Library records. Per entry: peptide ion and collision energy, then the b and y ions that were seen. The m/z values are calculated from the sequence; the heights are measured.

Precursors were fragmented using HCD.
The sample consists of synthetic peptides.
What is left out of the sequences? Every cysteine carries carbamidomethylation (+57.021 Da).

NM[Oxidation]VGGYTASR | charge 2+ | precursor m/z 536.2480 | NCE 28
175.119/0.02 "y1+"
262.086/0.92 "b2+"
333.188/0.04 "y3+"
361.154/0.17 "b3+"
405.709/0.01 "y8++"
418.175/0.03 "b4+"
434.236/0.12 "y4+"
475.197/0.01 "b5+"
479.227/0.06 "y9++"
597.299/0.06 "y5+"
638.260/0.01 "b6+"
654.321/0.17 "y6+"
711.342/1.00 "y7+"
739.308/0.01 "b7+"
810.410/0.65 "y8+"
957.446/0.01 "y9+"

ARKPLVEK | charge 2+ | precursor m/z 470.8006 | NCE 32
147.113/1.00 "y1+"
276.155/0.24 "y2+"
333.227/0.14 "b6++"
566.377/0.15 "b5+"
665.446/0.56 "b6+"
794.488/0.51 "b7+"

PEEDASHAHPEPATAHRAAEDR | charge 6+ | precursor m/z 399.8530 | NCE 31
175.119/0.52 "y1+"
227.103/0.53 "b2+"
285.479/0.25 "y7+++"
290.146/0.30 "y2+"
309.158/0.09 "y8+++"
359.186/0.21 "y6++"
383.654/0.09 "b7++"
398.871/0.63 "y11+++"
400.835/0.06 "b11+++"
427.715/0.84 "y7++"
433.186/0.20 "b12+++"
463.234/0.65 "y8++"
471.172/0.27 "b4+"
487.702/0.26 "b9++"
513.757/0.75 "y9++"
549.276/0.74 "y10++"
561.263/0.18 "y5+"
589.287/0.18 "y16+++"
597.802/1.00 "y11++"
600.749/0.16 "b11++"
662.324/0.06 "y12++"
680.319/0.05 "y19+++"
710.850/0.10 "y13++"
766.300/0.09 "b7+"
837.337/0.18 "b8+"

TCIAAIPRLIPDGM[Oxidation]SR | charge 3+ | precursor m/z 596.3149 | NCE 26
175.119/0.01 "y1+"
262.086/0.43 "b2+"
339.647/0.05 "y6++"
375.170/0.11 "b3+"
446.207/0.04 "b4+"
466.208/0.06 "y4+"
498.787/0.04 "b9++"
517.244/0.01 "b5+"
579.308/0.12 "y10++"
635.850/0.09 "y11++"
671.369/0.31 "y12++"
678.288/0.11 "y6+"
706.888/0.91 "y13++"
727.381/0.01 "b7+"
763.430/1.00 "y14++"
843.445/0.04 "y15++"
1109.650/0.01 "b10+"

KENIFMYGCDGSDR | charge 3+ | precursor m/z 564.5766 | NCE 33
175.119/0.26 "y1+"
217.603/0.01 "y4++"
258.145/0.06 "b2+"
290.146/0.04 "y2+"
316.674/0.02 "b5++"
355.132/0.13 "y6++"
372.188/0.04 "b3+"
377.178/0.06 "y3+"
383.643/0.02 "y7++"
434.199/0.75 "y4+"
465.175/0.07 "y8++"
485.272/0.29 "b4+"
549.226/0.71 "y5+"
632.340/0.43 "b5+"
709.257/0.37 "y6+"
763.381/0.59 "b6+"
766.278/1.00 "y7+"
926.444/0.07 "b7+"
929.342/0.41 "y8+"
983.466/0.05 "b8+"
1060.382/0.08 "y9+"

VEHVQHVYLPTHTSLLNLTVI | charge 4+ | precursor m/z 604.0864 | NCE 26
132.102/0.30 "y1+"
229.118/0.08 "b2+"
231.170/0.33 "y2+"
366.177/0.05 "b3+"
415.219/0.11 "b7++"
496.751/0.11 "b8++"
543.611/0.05 "b14+++"
553.293/0.11 "b9++"
581.306/0.16 "b15+++"
619.000/0.16 "b16+++"
657.015/1.00 "b17+++"
694.709/0.20 "b18+++"
728.392/0.18 "b19+++"
730.363/0.05 "b6+"
871.455/0.17 "b15++"
927.997/0.34 "b16++"
985.018/0.66 "b17++"
1041.560/0.15 "b18++"
1092.084/0.08 "b19++"
1105.579/0.05 "b9+"

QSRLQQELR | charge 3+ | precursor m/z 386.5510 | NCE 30
175.119/1.00 "y1+"
288.203/0.92 "y2+"
372.199/0.04 "b3+"
417.246/0.70 "y3+"
471.778/0.15 "y7++"
485.283/0.53 "b4+"
492.267/0.03 "b8++"
515.294/0.81 "y8++"
545.304/0.70 "y4+"
613.342/0.11 "b5+"
673.363/0.11 "y5+"
786.447/0.04 "y6+"

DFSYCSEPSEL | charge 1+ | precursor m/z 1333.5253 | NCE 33
132.102/0.01 "y1+"
261.145/0.08 "y2+"
263.103/0.18 "b2+"
348.177/0.12 "y3+"
350.135/0.31 "b3+"
445.229/1.00 "y4+"
513.198/0.09 "b4+"
574.272/0.04 "y5+"
673.229/0.05 "b5+"
760.261/0.02 "b6+"
821.335/0.01 "y7+"
889.303/0.02 "b7+"

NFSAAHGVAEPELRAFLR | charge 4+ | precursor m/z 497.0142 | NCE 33
175.119/0.12 "y1+"
262.119/0.07 "b2+"
288.203/0.01 "y2+"
334.535/0.08 "y8+++"
388.250/0.47 "y6++"
435.271/0.01 "y3+"
452.772/0.05 "y7++"
498.944/0.60 "y13+++"
501.298/0.94 "y8++"
506.309/0.02 "y4+"
522.623/0.14 "y14+++"
546.302/0.34 "y15+++"
565.819/0.12 "y9++"
575.313/0.88 "y16+++"
601.338/0.65 "y10++"
624.336/0.21 "y17+++"
650.872/0.20 "y11++"
679.383/1.00 "y12++"
747.912/0.18 "y13++"
818.950/0.02 "y15++"
1001.589/0.01 "y8+"

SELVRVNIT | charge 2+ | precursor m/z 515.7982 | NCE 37
120.066/0.30 "y1+"
217.082/0.72 "b2+"
233.150/0.06 "y2+"
293.171/0.02 "b5++"
330.166/0.12 "b3+"
399.727/0.02 "b7++"
429.234/0.03 "b4+"
585.336/0.21 "b5+"
602.362/0.21 "y5+"
684.404/0.15 "b6+"
701.430/0.50 "y6+"
798.447/1.00 "b7+"
814.515/0.93 "y7+"
911.531/0.07 "b8+"
943.557/0.02 "y8+"

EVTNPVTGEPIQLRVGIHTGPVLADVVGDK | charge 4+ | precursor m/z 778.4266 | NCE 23
147.113/0.01 "y1+"
229.118/0.14 "b2+"
319.161/0.02 "y3+"
330.166/0.07 "b3+"
418.230/0.02 "y4+"
444.209/0.09 "b4+"
506.787/0.01 "y10++"
517.298/0.03 "y5+"
541.262/0.02 "b5+"
585.822/0.01 "y12++"
632.325/0.01 "y6+"
640.330/0.01 "b6+"
654.351/0.04 "y13++"
703.362/0.02 "y7+"
728.755/0.16 "y21+++"
739.404/0.01 "y15++"
741.378/0.01 "b7+"
765.753/0.01 "b22+++"
771.769/0.03 "y22+++"
788.938/0.01 "y16++"
790.776/0.25 "y23+++"
816.446/0.02 "y8+"
817.449/0.01 "b15++"
824.459/0.42 "y24+++"
857.482/0.10 "y25+++"
866.989/0.01 "y17++"
889.832/1.00 "y26+++"
923.531/0.02 "y18++"
927.847/0.11 "y27+++"
931.515/0.02 "b27+++"
950.522/0.01 "b28+++"
961.529/0.08 "y28+++"
987.560/0.02 "y19++"
1012.567/0.04 "y10+"
1044.102/0.01 "y20++"
1069.589/0.05 "y11+"
1092.629/0.11 "y21++"
1157.150/0.01 "y22++"
1170.636/0.04 "y12+"
1185.661/0.03 "y23++"
1236.184/0.08 "y24++"
1285.719/0.01 "y25++"
1334.245/0.01 "y26++"

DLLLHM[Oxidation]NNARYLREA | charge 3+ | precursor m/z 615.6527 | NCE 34
229.118/1.00 "b2+"
342.202/0.34 "b3+"
439.746/0.05 "y7++"
553.789/0.13 "y9++"
627.306/0.29 "y10++"
651.346/0.08 "y5+"
695.836/0.65 "y11++"
752.378/0.52 "y12++"
808.920/0.23 "y13++"